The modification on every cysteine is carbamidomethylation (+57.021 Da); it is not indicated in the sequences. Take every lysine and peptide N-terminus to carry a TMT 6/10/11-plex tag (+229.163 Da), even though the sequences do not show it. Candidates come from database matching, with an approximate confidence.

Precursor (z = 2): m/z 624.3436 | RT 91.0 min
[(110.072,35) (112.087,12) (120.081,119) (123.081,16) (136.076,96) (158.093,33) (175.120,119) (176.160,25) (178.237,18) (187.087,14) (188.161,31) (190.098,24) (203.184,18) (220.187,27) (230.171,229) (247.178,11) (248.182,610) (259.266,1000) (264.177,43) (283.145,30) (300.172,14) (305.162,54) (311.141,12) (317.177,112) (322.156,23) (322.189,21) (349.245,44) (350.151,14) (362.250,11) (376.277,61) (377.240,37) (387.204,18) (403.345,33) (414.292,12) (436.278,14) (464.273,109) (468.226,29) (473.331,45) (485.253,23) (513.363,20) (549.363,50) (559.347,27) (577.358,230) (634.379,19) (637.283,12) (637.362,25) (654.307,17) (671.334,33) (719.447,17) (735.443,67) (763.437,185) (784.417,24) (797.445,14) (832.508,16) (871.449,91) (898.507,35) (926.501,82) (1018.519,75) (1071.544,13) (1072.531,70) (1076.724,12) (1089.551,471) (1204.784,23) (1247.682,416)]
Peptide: FSLWYFR
Estimated confidence: high, 99%
Modifications: only the fixed ones
Chemical formula: C61[13C]4H87N12[15N]O12
Monoisotopic mass: 1246.6702 Da
Precursor error: +2.0 ppm
Bonds covered: 6 of 6
Protein: Cell wall hydrolase CwlJ (cwlJ, P42249)
Observed mass: 1246.673 Da
Marked peaks:
112.087	imm. R-NH3
120.081	imm. F
136.076	imm. Y
158.093	y1-NH3
175.120	y1
230.171	cleaved tag
305.162	y2-NH3
322.189	y2
349.245	a1
377.240	b1
387.204	int. SLW
436.278	a2
464.273	b2
468.226	y3-NH3
485.253	y3
549.363	a3
559.347	b3-H2O
577.358	b3
654.307	y4-NH3
671.334	y4
735.443	a4
763.437	b4
784.417	y5
871.449	y6
898.507	a5
926.501	b5
1247.682	prec

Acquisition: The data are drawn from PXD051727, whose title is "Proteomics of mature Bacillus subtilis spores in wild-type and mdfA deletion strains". Source species: Bacillus subtilis PY79. The sample: strain: PY79; material: mature spores; extract: high pH reversed-phase peptide fraction; fraction: 8. The digestion used trypsin. The data come from Orbitrap Fusion.